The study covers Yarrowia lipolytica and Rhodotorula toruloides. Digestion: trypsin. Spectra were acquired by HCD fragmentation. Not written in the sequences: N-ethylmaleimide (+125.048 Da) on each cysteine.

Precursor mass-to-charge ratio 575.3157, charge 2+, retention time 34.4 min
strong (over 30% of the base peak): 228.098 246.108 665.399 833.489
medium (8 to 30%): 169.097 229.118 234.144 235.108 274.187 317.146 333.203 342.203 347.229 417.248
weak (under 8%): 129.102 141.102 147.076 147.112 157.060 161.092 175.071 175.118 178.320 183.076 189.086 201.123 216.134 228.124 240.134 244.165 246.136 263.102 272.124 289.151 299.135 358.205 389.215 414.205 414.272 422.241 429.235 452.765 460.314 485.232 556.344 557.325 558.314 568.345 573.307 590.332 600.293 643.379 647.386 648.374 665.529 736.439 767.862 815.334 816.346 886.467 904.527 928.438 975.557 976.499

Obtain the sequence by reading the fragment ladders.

The precursor ion (m/z 575.3157, charge 2+) has a neutral mass of 1148.617 Da.

y ions: C-terminus first, starting mass water plus a proton (19.018):
y1 147.112: +128.094 = K
y2 244.165: +97.053 = P
y3 358.205: +114.040 = N
y5 568.345: +210.140 = tentatively L/I + P, order unknown
y6 665.399: +97.054 = P
y7 736.439: +71.040 = A
y8 833.489: +97.050 = P
y9 904.527: +71.038 = A
y10 975.557: +71.030 = A
Remainder from the last y ion to MH+: 174.07 = perhaps S + S

b series (read from the N-terminus; start 1.007, a proton):
b2 175.071: +174.064 = perhaps S + S
b3 246.108: +71.037 = A
b4 317.146: +71.038 = A
b6 485.232: +168.086 = tentatively A + P, order unknown

From these steps alone: <174.064>AAPAP<210.140>NPK.

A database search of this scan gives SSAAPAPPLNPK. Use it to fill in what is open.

SS accounts for the 174.064 gap (calc. 174.064).
PL accounts for the 210.140 gap (calc. 210.137).
Its calculated mass is 1148.619 Da, and the precursor gives 1148.617.

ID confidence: 99%
Assignments: y1-H2O at 129.102, int. AP-CO at 141.102, a2 at 147.076, y1 at 147.112, b2-H2O at 157.060, int. AP at 169.097, b2 at 175.071, b3-H2O at 228.098, int. AAP at 240.134, y2 at 244.165, b3 at 246.108, a4 at 289.151, b4-H2O at 299.135, b4 at 317.146, y6 2+ at 333.203, y3 at 358.205, y8 2+ at 417.248, int. PPLN at 422.241, y9 2+ at 452.765, b6 at 485.232, y5 at 568.345, int. PAPPLN at 590.332, y6-NH3 at 648.374, y6 at 665.399, y7 at 736.439, y8 at 833.489, y9 at 904.527, y10 at 975.557